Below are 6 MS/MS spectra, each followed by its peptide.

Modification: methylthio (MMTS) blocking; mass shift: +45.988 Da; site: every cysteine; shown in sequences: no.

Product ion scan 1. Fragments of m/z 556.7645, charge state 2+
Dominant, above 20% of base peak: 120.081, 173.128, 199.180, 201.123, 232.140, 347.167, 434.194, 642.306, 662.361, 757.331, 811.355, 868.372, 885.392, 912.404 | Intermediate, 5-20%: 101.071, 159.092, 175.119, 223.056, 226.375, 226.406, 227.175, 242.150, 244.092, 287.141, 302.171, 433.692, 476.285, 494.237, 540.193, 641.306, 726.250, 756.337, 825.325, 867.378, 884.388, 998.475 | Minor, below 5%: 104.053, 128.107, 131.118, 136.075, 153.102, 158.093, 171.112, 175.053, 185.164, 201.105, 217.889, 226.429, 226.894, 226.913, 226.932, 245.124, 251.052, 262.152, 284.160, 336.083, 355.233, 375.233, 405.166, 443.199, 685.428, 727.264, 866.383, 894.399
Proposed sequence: SITCWTLSR [confident, 99%]
Bond coverage: 7 of 8; Residues whose order the peaks leave open: S1-I2
Annotated peaks: y1-NH3 = 158.09, Imm-W = 159.09, a2 = 173.13, y1 = 175.12, b2 = 201.12, y2-NH3 = 245.12, y2 = 262.15, b3-H2O = 284.16, b3 = 302.17, y3 = 375.23, y4 = 476.29, y5 = 662.36, y6 = 811.36, y7-H2O = 894.40, y7 = 912.40

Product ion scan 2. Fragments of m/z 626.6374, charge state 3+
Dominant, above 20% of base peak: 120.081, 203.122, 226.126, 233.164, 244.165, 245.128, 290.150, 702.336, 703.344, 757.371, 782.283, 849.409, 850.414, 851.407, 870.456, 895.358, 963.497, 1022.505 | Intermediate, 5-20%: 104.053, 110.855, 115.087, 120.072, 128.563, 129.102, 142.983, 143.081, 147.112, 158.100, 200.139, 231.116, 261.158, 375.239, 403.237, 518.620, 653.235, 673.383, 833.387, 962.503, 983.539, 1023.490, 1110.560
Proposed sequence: KLEEEQIILEDQNCK [fairly confident, 90%]
Bond coverage: 6 of 14; Residues whose order the peaks leave open: K1-Q6, D11-C14
Annotated peaks: y1-H2O = 129.10, y1 = 147.11, y5 = 653.24, b6 = 757.37, y6 = 782.28, b7 = 870.46, y7 = 895.36, b8 = 983.54

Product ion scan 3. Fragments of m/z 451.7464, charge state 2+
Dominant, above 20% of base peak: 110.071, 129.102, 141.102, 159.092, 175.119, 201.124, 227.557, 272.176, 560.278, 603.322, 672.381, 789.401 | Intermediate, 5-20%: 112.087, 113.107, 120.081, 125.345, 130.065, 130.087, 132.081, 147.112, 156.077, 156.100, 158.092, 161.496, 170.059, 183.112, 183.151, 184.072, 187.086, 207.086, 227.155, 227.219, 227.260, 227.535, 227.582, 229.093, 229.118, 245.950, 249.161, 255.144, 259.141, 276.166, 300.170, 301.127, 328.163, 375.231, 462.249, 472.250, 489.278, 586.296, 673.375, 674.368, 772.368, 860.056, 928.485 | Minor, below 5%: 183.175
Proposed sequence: IWNNVTR [confident, 99%]
Bond coverage: 6 of 6; Residues whose order the peaks leave open: none
Annotated peaks: Imm-R-NH3 = 112.09, y1-NH3 = 158.09, Imm-W = 159.09, y1 = 175.12, y2-NH3 = 259.14, a2 = 272.18, y2 = 276.17, b2 = 300.17, int NNV = 328.16, y3 = 375.23, y4-NH3 = 472.25, y4 = 489.28, y5-NH3 = 586.30, y5 = 603.32, y6-NH3 = 772.37, y6 = 789.40

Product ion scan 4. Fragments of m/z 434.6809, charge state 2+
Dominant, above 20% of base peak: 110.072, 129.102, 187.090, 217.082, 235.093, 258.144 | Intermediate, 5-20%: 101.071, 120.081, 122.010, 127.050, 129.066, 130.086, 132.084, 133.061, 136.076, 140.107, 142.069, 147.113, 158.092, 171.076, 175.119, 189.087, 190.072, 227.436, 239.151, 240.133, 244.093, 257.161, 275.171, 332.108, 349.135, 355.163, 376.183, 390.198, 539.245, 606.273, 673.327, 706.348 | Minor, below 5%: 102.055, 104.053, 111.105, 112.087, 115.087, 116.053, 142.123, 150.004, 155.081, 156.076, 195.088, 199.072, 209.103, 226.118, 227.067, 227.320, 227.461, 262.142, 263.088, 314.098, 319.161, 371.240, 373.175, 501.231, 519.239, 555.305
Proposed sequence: CISEDQK [confident, 99%]
Bond coverage: 5 of 6; Residues whose order the peaks leave open: C1-I2
Annotated peaks: Imm-Q = 101.07, Imm-E = 102.06, a1 = 122.01, y1-H2O = 129.10, y1-NH3 = 130.09, y1 = 147.11, a2 = 235.09, y2-H2O = 257.16, y2-NH3 = 258.14, b2 = 263.09, y2 = 275.17, b3-H2O = 332.11, y3-NH3 = 373.18, y3 = 390.20, y4-H2O = 501.23, y4 = 519.24, y5 = 606.27

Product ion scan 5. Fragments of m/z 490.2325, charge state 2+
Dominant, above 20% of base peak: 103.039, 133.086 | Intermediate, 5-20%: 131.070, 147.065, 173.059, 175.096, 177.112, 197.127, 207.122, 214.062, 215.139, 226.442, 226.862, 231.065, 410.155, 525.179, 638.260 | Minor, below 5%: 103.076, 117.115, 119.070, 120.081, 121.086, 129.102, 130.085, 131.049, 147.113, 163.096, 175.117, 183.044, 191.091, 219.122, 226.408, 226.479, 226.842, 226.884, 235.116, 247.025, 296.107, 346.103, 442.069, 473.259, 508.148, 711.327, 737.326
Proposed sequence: ELVLDNCK [fairly confident, 90%]
Bond coverage: 6 of 7; Residues whose order the peaks leave open: E1-L2
Annotated peaks: y1-H2O = 129.10, y1-NH3 = 130.09, y1 = 147.11, a2 = 215.14, y2 = 296.11, y3 = 410.16, y4-NH3 = 508.15, y4 = 525.18, y5 = 638.26, y6 = 737.33

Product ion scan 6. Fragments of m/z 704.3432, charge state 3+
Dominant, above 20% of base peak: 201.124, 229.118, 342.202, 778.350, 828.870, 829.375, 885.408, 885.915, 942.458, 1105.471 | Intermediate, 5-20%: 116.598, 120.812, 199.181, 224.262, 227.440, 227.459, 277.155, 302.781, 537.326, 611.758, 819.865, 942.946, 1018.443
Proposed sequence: DLLLTSSYLSDSGSTGEHTK [fairly confident, 90%]
Bond coverage: 6 of 19; Residues whose order the peaks leave open: D1-L2, S6-L9, D11-K20
Annotated peaks: a2 = 201.12, b2 = 229.12, int YL = 277.16, b3 = 342.20, y15 2+ = 778.35, y16-H2O 2+ = 819.87, y16 2+ = 828.87, y16 2+ M+1 = 829.38, y17 2+ = 885.41, y17 2+ M+1 = 885.92, y10 = 1018.44, y11 = 1105.47

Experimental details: The sample was taken from Homo sapiens. The study introduces a peroxisome-targeted 3XHA epitope tag (PEROXO-Tag) and an anti-HA immunoprecipitation workflow for rapid isolation of peroxisomes from HEK293T cells, characterised by proteomics. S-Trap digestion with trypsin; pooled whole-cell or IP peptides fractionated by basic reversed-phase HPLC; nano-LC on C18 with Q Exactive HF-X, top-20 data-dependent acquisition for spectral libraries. The digest was prepared with trypsin. Source instrument: Q Exactive HF-X.